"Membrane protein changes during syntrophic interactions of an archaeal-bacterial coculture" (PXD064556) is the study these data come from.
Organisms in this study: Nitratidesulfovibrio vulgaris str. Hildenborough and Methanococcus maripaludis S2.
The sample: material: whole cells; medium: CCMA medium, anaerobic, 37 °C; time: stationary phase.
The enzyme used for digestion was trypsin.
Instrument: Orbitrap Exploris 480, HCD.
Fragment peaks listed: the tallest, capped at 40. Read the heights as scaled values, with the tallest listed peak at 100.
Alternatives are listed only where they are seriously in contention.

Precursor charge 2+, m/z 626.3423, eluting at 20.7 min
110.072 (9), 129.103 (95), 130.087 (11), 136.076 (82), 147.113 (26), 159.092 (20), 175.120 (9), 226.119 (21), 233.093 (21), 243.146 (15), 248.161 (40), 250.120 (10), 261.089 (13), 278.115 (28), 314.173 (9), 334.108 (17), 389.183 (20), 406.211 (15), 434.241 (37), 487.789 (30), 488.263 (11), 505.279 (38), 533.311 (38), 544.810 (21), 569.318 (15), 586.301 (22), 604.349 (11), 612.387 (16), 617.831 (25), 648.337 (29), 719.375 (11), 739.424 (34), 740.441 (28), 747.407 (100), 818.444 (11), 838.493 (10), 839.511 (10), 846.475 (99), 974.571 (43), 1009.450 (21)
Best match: YNKVVDVWTK (confidence 0.99)
Mods: none; Molecular formula: C59H90N14O16; Mass error: +3.3 ppm; Bonds covered: 9 of 9; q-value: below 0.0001; Species: Nitratidesulfovibrio vulgaris
Interpreted peaks: 129.103 -> y1-H2O+; 130.087 -> y1-NH3+; 136.076 -> Imm-Y; 147.113 -> y1+; 159.092 -> Imm-W; 243.146 -> internal NK; 248.161 -> y2+; 250.120 -> a2+; 261.089 -> b2-NH3+; 278.115 -> b2+; 314.173 -> internal VVD; 389.183 -> b3-NH3+; 406.211 -> b3+; 434.241 -> y3+; 487.789 -> y8++; 505.279 -> b4+; 533.311 -> y4+; 544.810 -> y9++; 604.349 -> b5+; 617.831 -> precursor-NH3++; 648.337 -> y5+; 719.375 -> b6+; 747.407 -> y6+; 818.444 -> b7+; 846.475 -> y7+; 974.571 -> y8+